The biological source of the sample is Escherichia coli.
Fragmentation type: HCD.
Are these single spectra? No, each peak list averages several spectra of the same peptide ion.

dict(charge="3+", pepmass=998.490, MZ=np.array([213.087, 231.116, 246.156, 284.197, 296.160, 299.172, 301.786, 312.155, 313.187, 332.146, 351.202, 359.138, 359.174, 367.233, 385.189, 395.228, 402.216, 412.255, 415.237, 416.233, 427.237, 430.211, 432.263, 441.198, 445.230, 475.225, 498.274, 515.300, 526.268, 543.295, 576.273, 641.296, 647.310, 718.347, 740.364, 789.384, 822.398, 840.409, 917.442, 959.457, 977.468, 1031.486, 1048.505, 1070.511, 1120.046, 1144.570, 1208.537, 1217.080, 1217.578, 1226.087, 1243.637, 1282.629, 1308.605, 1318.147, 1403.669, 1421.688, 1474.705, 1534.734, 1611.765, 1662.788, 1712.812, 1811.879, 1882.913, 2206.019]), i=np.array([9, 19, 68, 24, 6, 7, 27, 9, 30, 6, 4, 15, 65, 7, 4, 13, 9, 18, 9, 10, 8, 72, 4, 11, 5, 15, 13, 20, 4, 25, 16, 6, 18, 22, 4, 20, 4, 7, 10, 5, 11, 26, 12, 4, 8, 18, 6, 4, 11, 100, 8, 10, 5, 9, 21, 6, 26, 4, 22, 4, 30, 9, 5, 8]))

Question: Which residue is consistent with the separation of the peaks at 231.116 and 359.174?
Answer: The spacing comes out at 128.058. That corresponds to glutamine (Q), residue mass 128.059.

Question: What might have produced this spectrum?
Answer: VMQALPDVEQAVTHAC(cam)VINQAAATGGDAR
Confidence in the match: 99%

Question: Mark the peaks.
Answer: 246.16: y2, 475.23: y5, 576.27: y6, 647.31: y7, 718.35: y8, 789.38: y9, 917.44: y10, 1031.49: y11, 1144.57: y12, 1243.64: y13, 1403.67: y14, 1474.71: y15, 1611.77: y16, 1712.81: y17, 1811.88: y18, 1882.91: y19, 1070.51: y21(2+), 1120.05: y22(2+), 1226.09: y24(2+), 1282.63: y25(2+), 1318.15: y26(2+), 231.12: b2, 359.17: b3, 430.21: b4, 543.30: b5, 1217.08: y24-H2O(2+), 1217.58: y24-NH3(2+), 526.27: b5-NH3, 402.22: a4, 515.30: a5, 213.09: int PD, 299.17: int QAV, 312.16: int PDV, 313.19: int QAL, 385.19: int NQAA, 441.20: int PDVE

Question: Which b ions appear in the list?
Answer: b2, b3, b4 and b5.

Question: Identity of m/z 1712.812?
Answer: m/z 1712.812 corresponds to y17, i.e. the last 17 residues (THACVINQAAATGGDAR), charge 1+.